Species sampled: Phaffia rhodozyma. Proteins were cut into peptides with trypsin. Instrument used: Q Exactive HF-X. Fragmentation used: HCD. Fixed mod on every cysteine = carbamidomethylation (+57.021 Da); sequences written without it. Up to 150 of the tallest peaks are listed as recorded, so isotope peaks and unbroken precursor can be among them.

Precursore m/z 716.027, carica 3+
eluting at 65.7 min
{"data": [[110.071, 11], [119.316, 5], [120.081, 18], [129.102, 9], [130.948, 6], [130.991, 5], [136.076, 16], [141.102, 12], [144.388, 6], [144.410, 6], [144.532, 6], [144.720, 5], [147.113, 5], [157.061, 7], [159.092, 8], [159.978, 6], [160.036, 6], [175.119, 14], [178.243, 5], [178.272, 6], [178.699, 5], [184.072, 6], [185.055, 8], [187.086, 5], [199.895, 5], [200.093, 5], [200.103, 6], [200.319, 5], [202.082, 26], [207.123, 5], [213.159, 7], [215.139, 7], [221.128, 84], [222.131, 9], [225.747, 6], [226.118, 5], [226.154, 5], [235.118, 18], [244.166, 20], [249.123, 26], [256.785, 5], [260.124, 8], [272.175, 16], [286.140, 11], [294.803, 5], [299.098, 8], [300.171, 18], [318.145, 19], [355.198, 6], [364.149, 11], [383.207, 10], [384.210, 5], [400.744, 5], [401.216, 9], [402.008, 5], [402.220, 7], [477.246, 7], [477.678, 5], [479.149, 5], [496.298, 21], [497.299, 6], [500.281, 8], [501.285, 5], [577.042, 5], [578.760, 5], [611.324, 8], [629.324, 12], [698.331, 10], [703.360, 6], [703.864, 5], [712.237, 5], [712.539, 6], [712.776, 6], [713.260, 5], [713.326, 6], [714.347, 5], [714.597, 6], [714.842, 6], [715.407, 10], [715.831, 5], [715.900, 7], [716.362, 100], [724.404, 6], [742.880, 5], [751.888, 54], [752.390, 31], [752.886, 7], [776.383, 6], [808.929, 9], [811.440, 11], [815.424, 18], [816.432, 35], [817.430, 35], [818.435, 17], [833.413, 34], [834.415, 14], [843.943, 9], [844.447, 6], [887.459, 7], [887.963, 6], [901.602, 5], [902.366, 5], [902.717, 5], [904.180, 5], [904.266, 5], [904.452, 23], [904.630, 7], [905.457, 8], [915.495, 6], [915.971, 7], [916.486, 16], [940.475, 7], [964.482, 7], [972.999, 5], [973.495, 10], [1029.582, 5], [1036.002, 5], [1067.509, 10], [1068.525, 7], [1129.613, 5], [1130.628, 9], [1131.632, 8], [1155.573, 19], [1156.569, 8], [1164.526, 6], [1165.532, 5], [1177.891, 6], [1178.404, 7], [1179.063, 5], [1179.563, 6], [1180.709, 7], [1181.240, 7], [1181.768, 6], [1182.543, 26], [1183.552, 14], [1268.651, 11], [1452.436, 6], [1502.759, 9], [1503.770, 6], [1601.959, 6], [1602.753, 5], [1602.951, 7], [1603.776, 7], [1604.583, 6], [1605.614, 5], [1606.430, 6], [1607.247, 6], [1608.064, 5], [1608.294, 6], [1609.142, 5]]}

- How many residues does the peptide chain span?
  Peptide length = 20 residues.

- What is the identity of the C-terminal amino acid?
  R, that is, arginine.

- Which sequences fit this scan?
  #1 SNNGSALPHLSQESIDAHLR [firm, 99%]

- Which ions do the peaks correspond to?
  y13^2 (751.888), y13^2 iso1 (752.390), b2 (202.082), y4 (496.298), y10 (1155.573), y1 (175.119), y7 (811.440), y11 (1268.651), imm H (110.071), b10-H2O (973.495), y15^2 (843.943), y13 (1502.759), b2-NH3 (185.055), y5 (611.324), b3-NH3 (299.098), y10 iso1 (1156.569), y16^2 (887.459), y8 (940.475), y13^2 iso2 (752.886), y17^2 (915.971), y18-NH3^2 (964.482), y9 (1068.525), y4 iso1 (497.299), b2-H2O (184.072), y15^2 iso1 (844.447), y12^2 (703.360), y6 (724.404), y13 iso1 (1503.770), y16^2 iso1 (887.963), y13-H2O^2 (742.880), y18^2 (972.999), y12^2 iso1 (703.864)

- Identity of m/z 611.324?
  m/z 611.324 corresponds to y5, i.e. the last 5 residues (DAHLR), charge 1+.

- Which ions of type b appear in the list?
  b2.

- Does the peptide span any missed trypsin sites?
  Zero missed sites.

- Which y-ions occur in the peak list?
  y1, y4, y5, y6, y7, y8, y9, y10, y11, y12, y13, y15, y16, y17 and y18.